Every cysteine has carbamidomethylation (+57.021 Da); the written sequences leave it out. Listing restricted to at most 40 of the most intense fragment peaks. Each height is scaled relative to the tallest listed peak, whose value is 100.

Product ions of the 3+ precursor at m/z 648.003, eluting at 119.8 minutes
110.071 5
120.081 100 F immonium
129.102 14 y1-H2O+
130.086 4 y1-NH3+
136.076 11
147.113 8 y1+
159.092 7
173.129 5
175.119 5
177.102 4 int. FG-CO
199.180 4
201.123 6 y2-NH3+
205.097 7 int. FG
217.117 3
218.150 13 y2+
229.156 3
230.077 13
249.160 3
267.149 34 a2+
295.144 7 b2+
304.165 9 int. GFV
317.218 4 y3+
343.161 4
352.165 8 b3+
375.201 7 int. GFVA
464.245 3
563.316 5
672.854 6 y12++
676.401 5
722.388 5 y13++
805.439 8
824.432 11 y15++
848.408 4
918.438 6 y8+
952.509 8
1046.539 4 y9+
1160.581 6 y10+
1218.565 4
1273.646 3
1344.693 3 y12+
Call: FFGFVALNKDDEELVAK (very strong)
PTMs: none
Molecular formula: C91H136N20O27
Share of listed intensity explained: 71%

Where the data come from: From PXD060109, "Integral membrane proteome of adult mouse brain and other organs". Derived from Mus musculus. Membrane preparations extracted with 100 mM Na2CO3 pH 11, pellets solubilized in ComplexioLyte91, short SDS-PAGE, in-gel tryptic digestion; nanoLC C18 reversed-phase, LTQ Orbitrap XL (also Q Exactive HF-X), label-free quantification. The sample: genotype: wild type; material: spleen; extract: integral membrane fraction (carbonate-extracted); time: adult. Proteins were subjected to digestion with trypsin.